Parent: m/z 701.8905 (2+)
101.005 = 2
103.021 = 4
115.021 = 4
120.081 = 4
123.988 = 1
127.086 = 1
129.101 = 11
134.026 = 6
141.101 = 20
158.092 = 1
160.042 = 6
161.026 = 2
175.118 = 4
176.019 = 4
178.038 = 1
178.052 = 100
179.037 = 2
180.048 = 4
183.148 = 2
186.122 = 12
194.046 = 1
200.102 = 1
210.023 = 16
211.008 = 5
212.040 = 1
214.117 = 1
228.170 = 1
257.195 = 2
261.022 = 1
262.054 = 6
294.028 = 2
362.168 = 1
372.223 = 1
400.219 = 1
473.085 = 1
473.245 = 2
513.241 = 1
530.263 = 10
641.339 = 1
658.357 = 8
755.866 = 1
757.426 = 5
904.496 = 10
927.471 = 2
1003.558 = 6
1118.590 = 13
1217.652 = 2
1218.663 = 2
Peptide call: K(cam)VDVFVKGPGSGR
Match confidence: uncertain, 45%
Other contenders: (cam)-KVDVFVKGPGSGR - uncertain, 45%
Protein: Small ribosomal subunit protein uS11 (rpsK, P72403)
Residues: 86-98
Protein's organism: Streptomyces coelicolor
Neutral mass: 1401.766 Da
Assignments, assuming the first: 120.081 [Imm-F]; 158.092 [y1-NH3+]; 175.118 [y1+]; 257.195 [a2+]; 362.168 [int. DVF]; 372.223 [a3+]; 400.219 [b3+]; 473.245 [y5+]; 513.241 [y6-NH3+]; 530.263 [y6+]; 641.339 [y7-NH3+]; 658.357 [y7+]; 757.426 [y8+]; 904.496 [y9+]; 1003.558 [y10+]; 1118.590 [y11+]; 1217.652 [y12+]; 1218.663 [y12+ isotope]

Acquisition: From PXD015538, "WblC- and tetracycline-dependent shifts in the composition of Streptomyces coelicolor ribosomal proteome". The sample analysed here came from Streptomyces coelicolor A3(2). Sample conditions: strain: A3(2); material: 70S ribosome fraction; genotype: wblC deletion mutant; treatment: tetracycline; dose: 0.25 µg/ml; time: 2 h. Enzymatic digestion was performed using trypsin. Precursors were fragmented using HCD; instrument: Q Exactive.